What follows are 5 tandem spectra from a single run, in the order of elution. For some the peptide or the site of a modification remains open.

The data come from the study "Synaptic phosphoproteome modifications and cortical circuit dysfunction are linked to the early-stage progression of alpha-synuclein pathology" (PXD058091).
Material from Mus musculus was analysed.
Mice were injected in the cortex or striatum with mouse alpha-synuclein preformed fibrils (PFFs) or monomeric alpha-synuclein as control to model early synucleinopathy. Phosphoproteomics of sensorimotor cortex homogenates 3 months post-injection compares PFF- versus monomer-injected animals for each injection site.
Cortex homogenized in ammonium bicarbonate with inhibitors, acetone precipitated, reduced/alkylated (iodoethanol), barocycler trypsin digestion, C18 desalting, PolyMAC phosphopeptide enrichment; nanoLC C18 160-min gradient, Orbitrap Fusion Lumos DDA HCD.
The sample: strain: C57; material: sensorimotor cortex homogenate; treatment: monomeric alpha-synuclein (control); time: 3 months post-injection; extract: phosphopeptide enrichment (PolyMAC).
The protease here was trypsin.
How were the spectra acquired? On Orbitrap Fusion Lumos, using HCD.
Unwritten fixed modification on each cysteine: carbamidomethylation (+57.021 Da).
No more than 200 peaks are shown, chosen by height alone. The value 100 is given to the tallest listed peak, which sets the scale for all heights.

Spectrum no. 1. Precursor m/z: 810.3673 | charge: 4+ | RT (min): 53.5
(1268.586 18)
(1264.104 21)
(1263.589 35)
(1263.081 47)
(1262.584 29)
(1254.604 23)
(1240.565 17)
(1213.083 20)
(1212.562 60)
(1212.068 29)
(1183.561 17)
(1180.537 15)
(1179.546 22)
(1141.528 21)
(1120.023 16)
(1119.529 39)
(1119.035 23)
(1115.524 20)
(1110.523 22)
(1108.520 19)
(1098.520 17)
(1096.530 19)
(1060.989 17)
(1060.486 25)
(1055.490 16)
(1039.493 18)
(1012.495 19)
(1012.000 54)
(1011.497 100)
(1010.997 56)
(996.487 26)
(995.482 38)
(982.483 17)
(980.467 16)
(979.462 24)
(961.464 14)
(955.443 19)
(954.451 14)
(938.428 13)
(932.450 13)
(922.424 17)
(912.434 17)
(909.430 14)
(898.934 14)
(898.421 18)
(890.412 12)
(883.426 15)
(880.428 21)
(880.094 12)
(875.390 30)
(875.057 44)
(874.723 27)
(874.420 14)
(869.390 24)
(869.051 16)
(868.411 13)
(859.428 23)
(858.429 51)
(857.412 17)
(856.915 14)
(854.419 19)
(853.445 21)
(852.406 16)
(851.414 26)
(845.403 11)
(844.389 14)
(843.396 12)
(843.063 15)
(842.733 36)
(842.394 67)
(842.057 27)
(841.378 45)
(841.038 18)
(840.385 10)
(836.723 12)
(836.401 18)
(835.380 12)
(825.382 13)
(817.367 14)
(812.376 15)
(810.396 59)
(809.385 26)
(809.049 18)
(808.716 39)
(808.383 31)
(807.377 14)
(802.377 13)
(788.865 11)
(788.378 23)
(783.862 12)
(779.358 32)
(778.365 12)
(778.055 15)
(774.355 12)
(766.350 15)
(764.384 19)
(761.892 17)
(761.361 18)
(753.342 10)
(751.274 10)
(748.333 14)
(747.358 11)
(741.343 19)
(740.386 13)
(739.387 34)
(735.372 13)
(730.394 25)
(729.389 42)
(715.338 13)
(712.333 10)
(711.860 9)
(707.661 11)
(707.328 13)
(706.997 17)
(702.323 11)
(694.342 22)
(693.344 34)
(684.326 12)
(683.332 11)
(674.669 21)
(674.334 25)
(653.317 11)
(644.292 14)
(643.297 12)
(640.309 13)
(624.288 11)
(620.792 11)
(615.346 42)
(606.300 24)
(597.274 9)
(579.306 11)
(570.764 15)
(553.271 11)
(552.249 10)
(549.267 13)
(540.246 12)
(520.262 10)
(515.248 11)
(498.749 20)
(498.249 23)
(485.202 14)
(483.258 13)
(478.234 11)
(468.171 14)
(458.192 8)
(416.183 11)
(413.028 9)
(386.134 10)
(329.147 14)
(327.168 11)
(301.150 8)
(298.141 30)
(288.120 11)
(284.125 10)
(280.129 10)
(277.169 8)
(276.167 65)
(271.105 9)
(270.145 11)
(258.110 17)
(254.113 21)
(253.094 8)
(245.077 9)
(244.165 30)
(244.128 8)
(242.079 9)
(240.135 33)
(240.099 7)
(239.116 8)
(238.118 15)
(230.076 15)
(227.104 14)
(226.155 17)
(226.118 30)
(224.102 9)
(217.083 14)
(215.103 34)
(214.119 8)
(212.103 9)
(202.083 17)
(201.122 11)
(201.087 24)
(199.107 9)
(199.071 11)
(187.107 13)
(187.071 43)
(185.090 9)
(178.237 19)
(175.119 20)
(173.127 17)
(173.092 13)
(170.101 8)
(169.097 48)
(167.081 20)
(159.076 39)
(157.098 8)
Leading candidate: VDNSSLTGESEPQTRS(ph)PEFTHENPLETR picked at isotope +1
Match probability: 0.65
Alternative assignments: VDNSSLTGESEPQT(ph)RSPEFTHENPLETR picked at isotope +1 (confidence 0.30)
The doubt is over which residue is modified.
Source protein: Sodium/potassium-transporting ATPase subunit alpha-2 (Atp1a2, Q6PIE5)
Residues: 211-238
Assignments (first sequence): 175.119 = y1; 276.167 = y2; 615.346 = y5; 729.389 = y6; 858.429 = y7; 995.482 = y8; 498.249 = y8²⁺; 1096.530 = y9; 706.997 = y17³⁺; 841.038 = y21³⁺; 874.723 = y22³⁺; 215.103 = b2; 329.147 = b3; 938.428 = y15-H2O²⁺; 1010.997 = y17-H3PO4²⁺; 1119.035 = y19-H3PO4²⁺; 1183.561 = y20-H3PO4²⁺; 1212.068 = y21-H3PO4²⁺; 1262.584 = y22-H3PO4²⁺; 485.202 = b5-H2O; 1141.528 = b21-H3PO4²⁺; 187.107 = a2; 301.150 = a3; 288.120 = int. TGE; 327.168 = int. PQT; 277.169 = y2 iso1; 498.749 = y8²⁺ iso1; 707.328 = y17³⁺ iso1; 707.661 = y17³⁺ iso2; 730.394 = y6 iso1; 841.378 = y21³⁺ iso1; 859.428 = y7 iso1; 875.057 = y22³⁺ iso1; 875.390 = y22³⁺ iso2; 996.487 = y8 iso1; 1011.497 = y17-H3PO4²⁺ iso1; 1012.000 = y17-H3PO4²⁺ iso2; 1012.495 = y17-H3PO4²⁺ iso3; 1119.529 = y19-H3PO4²⁺ iso1; 1120.023 = y19-H3PO4²⁺ iso2; 1212.562 = y21-H3PO4²⁺ iso1; 1263.081 = y22-H3PO4²⁺ iso1; 1263.589 = y22-H3PO4²⁺ iso2

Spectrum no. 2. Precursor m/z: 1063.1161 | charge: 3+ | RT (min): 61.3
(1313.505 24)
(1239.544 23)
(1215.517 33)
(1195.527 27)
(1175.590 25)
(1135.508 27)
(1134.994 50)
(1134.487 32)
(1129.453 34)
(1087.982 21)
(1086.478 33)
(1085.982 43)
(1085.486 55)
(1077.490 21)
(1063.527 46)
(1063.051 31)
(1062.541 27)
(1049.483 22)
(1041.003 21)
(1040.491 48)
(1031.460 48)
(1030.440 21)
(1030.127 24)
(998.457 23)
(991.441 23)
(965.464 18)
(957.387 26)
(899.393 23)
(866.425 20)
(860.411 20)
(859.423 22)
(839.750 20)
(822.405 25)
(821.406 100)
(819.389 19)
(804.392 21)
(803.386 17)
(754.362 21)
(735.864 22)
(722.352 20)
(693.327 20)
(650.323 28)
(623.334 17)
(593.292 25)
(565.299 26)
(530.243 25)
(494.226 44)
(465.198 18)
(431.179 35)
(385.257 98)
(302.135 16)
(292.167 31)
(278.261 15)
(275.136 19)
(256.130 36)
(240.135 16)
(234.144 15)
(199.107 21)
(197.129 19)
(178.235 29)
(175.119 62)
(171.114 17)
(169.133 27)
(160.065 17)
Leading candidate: KYSDVEVPASVTGHSFAS(ph)DGDSGTCS(ph)PLR picked at isotope +1
Match probability: 0.55
Alternative assignments: KYSDVEVPASVTGHS(ph)FASDGDSGTCS(ph)PLR picked at isotope +1 (confidence 0.15); KYSDVEVPASVTGHSFAS(ph)DGDS(ph)GTCSPLR picked at isotope +1 (confidence 0.05); KYSDVEVPASVTGHSFAS(ph)DGDSGT(ph)CSPLR picked at isotope +1 (confidence 0.05)
The doubt is over which residue is modified.
Source protein: Alpha-adducin (Add1, Q9QYC0)
Residues: 406-434
Assignments (first sequence): 175.119 = y1; 385.257 = y3; 957.387 = y8; 1129.453 = y10; 292.167 = b2; 494.226 = b4; 593.292 = b5; 821.406 = b7; 1175.590 = b11; 735.864 = b14²⁺; 859.423 = y8-H3PO4; 1031.460 = y10-H3PO4; 1313.505 = y12-H3PO4; 1134.487 = y22-H3PO4²⁺; 275.136 = b2-NH3; 803.386 = b7-H2O; 804.392 = b7-NH3; 565.299 = a5; 1030.127 = p-H3PO4³⁺; 169.133 = int. VP-CO; 197.129 = int. VP; 256.130 = int. PAS; 302.135 = int. SDV; 431.179 = int. SDVE; 465.198 = int. YSDV; 822.405 = b7 iso1; 1134.994 = y22-H3PO4²⁺ iso1

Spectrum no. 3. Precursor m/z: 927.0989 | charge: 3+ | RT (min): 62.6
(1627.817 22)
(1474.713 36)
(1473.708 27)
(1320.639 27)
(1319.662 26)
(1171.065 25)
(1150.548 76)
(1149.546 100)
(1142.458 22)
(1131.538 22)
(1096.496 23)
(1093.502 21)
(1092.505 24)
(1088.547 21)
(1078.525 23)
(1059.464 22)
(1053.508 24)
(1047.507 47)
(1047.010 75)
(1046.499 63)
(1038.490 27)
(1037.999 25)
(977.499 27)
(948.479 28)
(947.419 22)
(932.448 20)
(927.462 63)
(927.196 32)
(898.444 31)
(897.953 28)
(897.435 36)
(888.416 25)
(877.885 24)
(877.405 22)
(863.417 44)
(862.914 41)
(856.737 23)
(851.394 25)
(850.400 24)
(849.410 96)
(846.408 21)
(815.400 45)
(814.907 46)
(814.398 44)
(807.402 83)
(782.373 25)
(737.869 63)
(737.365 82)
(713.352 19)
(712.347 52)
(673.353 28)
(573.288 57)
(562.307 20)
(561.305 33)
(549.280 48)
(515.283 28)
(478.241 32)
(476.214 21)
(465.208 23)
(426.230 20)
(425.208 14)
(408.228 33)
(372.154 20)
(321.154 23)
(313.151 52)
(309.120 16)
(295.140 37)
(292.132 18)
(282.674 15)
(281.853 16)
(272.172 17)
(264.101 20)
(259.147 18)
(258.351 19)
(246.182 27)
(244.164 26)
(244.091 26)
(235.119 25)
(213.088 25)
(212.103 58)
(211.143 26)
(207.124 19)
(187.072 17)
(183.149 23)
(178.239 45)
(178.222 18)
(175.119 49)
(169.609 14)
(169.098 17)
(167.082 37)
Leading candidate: LPNTYPNSPS(ph)PGPGGLGGSVHYATMAR picked at isotope +1
Match probability: 0.90
Alternative assignments: LPNTYPNS(ph)PSPGPGGLGGSVHYATMAR picked at isotope +1 (confidence 0.05)
The doubt is over which residue is modified.
Bond coverage: 13 of 26
Source protein: Dedicator of cytokinesis protein 7 (Dock7, Q8R1A4)
Residues: 855-881
Assignments (first sequence): 175.119 = y1; 478.241 = y4; 549.280 = y5; 712.347 = y6; 849.410 = y7; 425.208 = y7²⁺; 948.479 = y8; 1092.505 = y10; 1149.546 = y11; 1319.662 = y13; 1473.708 = y15; 737.365 = y15²⁺; 1627.817 = y17; 814.398 = y17²⁺; 211.143 = b2; 426.230 = b4; 1131.538 = y11-H2O; 897.435 = y19-H3PO4²⁺; 1046.499 = y22-H3PO4²⁺; 408.228 = b4-H2O; 782.373 = b7-H2O; 1053.508 = b10-H3PO4; 183.149 = a2; 212.103 = int. GPG; 295.140 = int. PNT-H2O; 313.151 = int. PNT; 476.214 = int. PNTY; 713.352 = y6 iso1; 737.869 = y15²⁺ iso1; 814.907 = y17²⁺ iso1; 1047.010 = y22-H3PO4²⁺ iso1; 1047.507 = y22-H3PO4²⁺ iso2; 1093.502 = y10 iso1; 1150.548 = y11 iso1; 1474.713 = y15 iso1

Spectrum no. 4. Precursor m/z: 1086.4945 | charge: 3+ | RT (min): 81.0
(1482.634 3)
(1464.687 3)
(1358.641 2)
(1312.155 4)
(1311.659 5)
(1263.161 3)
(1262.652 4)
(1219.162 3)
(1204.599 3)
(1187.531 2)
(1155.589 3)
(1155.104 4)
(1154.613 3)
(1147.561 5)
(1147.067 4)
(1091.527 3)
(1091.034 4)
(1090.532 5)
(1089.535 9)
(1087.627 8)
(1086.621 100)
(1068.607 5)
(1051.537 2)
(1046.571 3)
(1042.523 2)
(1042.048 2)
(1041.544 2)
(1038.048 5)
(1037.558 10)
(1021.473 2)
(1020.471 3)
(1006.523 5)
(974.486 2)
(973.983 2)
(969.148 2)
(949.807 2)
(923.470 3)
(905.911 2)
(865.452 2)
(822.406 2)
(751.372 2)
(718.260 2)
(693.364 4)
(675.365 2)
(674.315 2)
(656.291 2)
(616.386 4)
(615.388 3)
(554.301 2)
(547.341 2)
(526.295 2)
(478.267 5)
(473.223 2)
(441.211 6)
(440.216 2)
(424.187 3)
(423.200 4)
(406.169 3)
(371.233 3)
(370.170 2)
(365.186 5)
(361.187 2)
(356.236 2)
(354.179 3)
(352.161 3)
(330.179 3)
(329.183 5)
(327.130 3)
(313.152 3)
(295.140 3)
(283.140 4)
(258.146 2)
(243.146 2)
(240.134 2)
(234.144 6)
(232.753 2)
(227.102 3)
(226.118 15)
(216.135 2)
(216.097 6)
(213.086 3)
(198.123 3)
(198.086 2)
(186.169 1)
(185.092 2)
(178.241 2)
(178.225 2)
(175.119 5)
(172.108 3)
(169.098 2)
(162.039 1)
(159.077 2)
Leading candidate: SAGPQSQLLASVIAEKS(ph)RS(ph)PS(ph)TESQLMSK
Match probability: 0.25
Alternative assignments: SAGPQSQLLASVIAEKS(ph)RS(ph)PST(ph)ESQLMSK (confidence 0.10); SAGPQSQLLAS(ph)VIAEKSRS(ph)PS(ph)TESQLMSK (confidence 0.10); SAGPQS(ph)QLLASVIAEKSRS(ph)PS(ph)TESQLMSK (confidence 0.05)
The doubt is over which residue is modified.
Assignments (first sequence): 234.144 = y2; 365.186 = y3; 478.267 = y4; 693.364 = y6; 822.406 = y7; 923.470 = y8; 159.077 = b2; 216.097 = b3; 313.152 = b4; 441.211 = b5; 656.291 = b7; 216.135 = y2-H2O; 1089.535 = y10-H3PO4; 198.086 = b3-H2O; 295.140 = b4-H2O; 423.200 = b5-H2O; 424.187 = b5-NH3; 751.372 = b8-H2O; 865.452 = b9-NH3; 226.118 = int. AGP; 240.134 = int. ASV-H2O; 258.146 = int. ASV; 283.140 = int. GPQ; 329.183 = int. SQL; 354.179 = int. AGPQ; 370.170 = int. GPQS; 371.233 = int. LASV; 1090.532 = y10-H3PO4 iso1; 1091.527 = y10-H3PO4 iso2

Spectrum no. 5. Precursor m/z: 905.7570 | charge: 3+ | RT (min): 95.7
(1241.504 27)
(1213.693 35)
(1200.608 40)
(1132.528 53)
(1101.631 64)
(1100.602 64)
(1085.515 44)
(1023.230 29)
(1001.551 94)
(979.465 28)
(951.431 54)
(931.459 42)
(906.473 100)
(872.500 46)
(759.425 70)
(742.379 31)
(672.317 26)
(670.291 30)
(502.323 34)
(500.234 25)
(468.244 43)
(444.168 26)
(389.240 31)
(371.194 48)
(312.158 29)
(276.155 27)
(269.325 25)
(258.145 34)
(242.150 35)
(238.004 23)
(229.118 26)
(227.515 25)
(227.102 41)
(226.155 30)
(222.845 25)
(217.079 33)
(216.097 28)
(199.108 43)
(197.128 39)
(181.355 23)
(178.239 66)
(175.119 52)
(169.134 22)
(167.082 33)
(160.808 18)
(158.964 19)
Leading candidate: LS(ph)N(deam)GSIDSTDDTSQIVELQELLEK
Match probability: 0.80
Alternative assignments: none
Assignments: 276.155 = y2; 389.240 = y3; 502.323 = y4; 759.425 = y6; 872.500 = y7; 1001.551 = y8; 1213.693 = y10; 258.145 = y2-H2O; 371.194 = int. ELQ; 500.234 = int. ELQE